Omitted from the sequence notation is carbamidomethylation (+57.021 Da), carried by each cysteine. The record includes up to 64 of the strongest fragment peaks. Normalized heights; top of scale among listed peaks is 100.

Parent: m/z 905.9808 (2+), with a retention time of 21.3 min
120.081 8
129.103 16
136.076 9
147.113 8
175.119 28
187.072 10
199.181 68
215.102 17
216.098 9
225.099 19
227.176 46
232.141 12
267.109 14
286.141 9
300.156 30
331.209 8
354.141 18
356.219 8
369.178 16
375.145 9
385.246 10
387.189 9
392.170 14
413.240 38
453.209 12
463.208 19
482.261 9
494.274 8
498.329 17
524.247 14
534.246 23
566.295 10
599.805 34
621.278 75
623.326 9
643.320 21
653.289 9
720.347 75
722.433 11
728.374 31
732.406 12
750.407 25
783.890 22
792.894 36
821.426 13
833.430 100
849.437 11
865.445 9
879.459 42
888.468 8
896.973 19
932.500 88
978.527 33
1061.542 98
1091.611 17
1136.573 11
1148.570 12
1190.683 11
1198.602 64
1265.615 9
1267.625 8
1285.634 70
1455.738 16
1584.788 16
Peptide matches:
#1 LIEGLSHEVIVSAACGR (0.99)
Precursor mass error: +3.5 ppm | Matched intensity: 83% | Backbone bonds with an ion: 16 of 16 | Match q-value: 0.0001 | Source protein: Protein RCC2 (RCC2, Q9P258) | Protein positions: 195-211 | Taxon: Homo sapiens | Neutral mass: 1809.947 Da | Stretches of unproven order: none
Matched peaks:
120.081 8 ?
129.103 16 ?
136.076 9 ?
147.113 8 ?
175.119 28 y1
187.072 10 int EG
199.181 68 a2
215.102 17 ?
216.098 9 ?
225.099 19 int SH
227.176 46 b2
232.141 12 y2
267.109 14 int HE
286.141 9 ?
300.156 30 int IEG
331.209 8 ?
354.141 18 int SHE
356.219 8 b3
369.178 16 ?
375.145 9 y3-17
385.246 10 a4
387.189 9 int EGLS
392.170 14 y3
413.240 38 b4
453.209 12 int SHEV
463.208 19 y4
482.261 9 ?
494.274 8 ?
498.329 17 ?
524.247 14 ?
534.246 23 y5
566.295 10 ?
599.805 34 y11^2
621.278 75 y6
623.326 9 ?
643.320 21 y12^2
653.289 9 ?
720.347 75 y7
722.433 11 ?
728.374 31 y14^2
732.406 12 b7-18
750.407 25 ?
783.890 22 y15-18^2
792.894 36 y15^2
821.426 13 ?
833.430 100 y8
849.437 11 y16^2
865.445 9 ?
879.459 42 b8
888.468 8 ?
896.973 19 parent-18^2
932.500 88 y9
978.527 33 b9
1061.542 98 y10
1091.611 17 b10
1136.573 11 ?
1148.570 12 ?
1190.683 11 b11
1198.602 64 y11
1265.615 9 ?
1267.625 8 y12-18
1285.634 70 y12
1455.738 16 y14
1584.788 16 y15

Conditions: Sampled organism(s): Homo sapiens. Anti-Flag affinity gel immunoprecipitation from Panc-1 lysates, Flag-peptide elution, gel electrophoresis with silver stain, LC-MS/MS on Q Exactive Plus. Sample details: strain: Panc-1; material: pancreatic ductal adenocarcinoma cells; treatment: pull-down with bait Flag-PAI-1; extract: anti-Flag immunoprecipitate. enzyme=trypsin. Mass spectrometer: Q Exactive Plus. Fragmentation method: HCD.